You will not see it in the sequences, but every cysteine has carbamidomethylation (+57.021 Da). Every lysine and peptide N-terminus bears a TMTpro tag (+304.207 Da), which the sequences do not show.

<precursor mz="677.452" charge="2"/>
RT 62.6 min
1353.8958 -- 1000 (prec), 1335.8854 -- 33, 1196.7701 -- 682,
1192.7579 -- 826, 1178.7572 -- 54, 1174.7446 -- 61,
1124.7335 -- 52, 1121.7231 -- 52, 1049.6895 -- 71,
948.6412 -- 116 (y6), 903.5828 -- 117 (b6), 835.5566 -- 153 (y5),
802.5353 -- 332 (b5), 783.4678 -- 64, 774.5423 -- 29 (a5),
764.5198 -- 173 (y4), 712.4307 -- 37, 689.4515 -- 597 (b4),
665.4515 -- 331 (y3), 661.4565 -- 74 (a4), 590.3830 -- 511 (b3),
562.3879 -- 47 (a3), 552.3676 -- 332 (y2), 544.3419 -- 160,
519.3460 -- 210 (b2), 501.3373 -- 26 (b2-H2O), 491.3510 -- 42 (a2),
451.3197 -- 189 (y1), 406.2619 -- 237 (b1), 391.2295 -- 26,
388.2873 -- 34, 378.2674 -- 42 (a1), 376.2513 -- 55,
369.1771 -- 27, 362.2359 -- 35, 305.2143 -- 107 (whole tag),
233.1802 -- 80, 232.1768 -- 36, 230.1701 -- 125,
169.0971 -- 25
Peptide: TLAVITK
How sure: very strong
Molecular formula: C50[13C]14H114N10[15N]4O16
Matched intensity: 65%
Cleavages seen: 6 of 6
From protein: Dynamin-1-like protein (Dnm1l, O35303)

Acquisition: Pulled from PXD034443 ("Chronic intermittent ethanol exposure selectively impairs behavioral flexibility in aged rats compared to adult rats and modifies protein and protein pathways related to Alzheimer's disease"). The analysed material came from Rattus norvegicus. The sample: material: hippocampus; time: aged (70 weeks old at start); tmt mix: ethanol gavage and water gavage rats; fraction: 18. Digestion: trypsin. The instrument in this experiment was Q Exactive HF.